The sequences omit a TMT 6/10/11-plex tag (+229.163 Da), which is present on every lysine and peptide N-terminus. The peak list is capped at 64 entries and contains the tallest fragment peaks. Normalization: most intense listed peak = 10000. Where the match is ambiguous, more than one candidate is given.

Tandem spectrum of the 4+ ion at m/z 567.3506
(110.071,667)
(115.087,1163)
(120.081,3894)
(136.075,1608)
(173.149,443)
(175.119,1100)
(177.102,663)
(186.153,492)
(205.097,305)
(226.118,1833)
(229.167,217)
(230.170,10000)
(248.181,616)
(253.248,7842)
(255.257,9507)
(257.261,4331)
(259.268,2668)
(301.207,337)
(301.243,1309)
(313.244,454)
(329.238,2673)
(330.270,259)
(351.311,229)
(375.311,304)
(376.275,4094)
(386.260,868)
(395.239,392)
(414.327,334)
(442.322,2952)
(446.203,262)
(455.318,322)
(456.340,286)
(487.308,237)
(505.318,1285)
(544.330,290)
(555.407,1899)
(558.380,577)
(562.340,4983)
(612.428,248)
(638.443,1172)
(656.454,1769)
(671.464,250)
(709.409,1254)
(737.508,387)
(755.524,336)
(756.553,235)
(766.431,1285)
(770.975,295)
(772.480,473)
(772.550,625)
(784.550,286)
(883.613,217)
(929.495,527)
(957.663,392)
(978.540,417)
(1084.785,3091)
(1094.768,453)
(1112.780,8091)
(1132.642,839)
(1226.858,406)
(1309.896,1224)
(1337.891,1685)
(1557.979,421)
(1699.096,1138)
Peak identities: 376.275: y(1) +K, 505.318: y(2) +E, 562.340: y(3) +G, 709.409: y(4) +F, 766.431: y(5) +G, 929.495: y(6) +Y, 329.238: b(1) +V, 442.322: b(2) +I, 555.407: b(3) +L, 656.454: b(4) +T, 755.524: b(5) +V, 1112.780: b(6) +K, 1337.891: b(8) +PQ, 1557.979: b(10) +YG, 487.308: y(2)-H2O, 544.330: y(3)-H2O, 638.443: b(4)-H2O, 737.508: b(5)-H2O, 1094.768: b(6)-H2O, 770.975: b(10)-NH3++, 301.243: a(1), 414.327: a(2), 1084.785: a(6), 1309.896: a(8), 177.102: int(GF-CO), 205.097: int(GF), 226.118: int(PQ), 446.203: int(PQYG), 455.318: int(KP), 558.380: int(TVK), 671.464: int(LTVK), 120.081: Imm-F, 136.075: Imm-Y, 230.170: intact tag
Sequence: VILTVKPQYGFGEK
P(correct): 99%
PTMs: only the fixed ones | Chemical formula: C99[13C]12H179N20[15N]3O26 | Matched intensity: 62% | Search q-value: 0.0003 | Observed mass: 2265.373 Da

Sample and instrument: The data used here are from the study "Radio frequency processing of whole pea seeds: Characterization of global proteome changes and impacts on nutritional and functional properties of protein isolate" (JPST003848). Organism: Lathyrus oleraceus subsp. oleraceus. Experimental condition: material: seed protein isolate. Cleaved with trypsin. MS used: Q Exactive.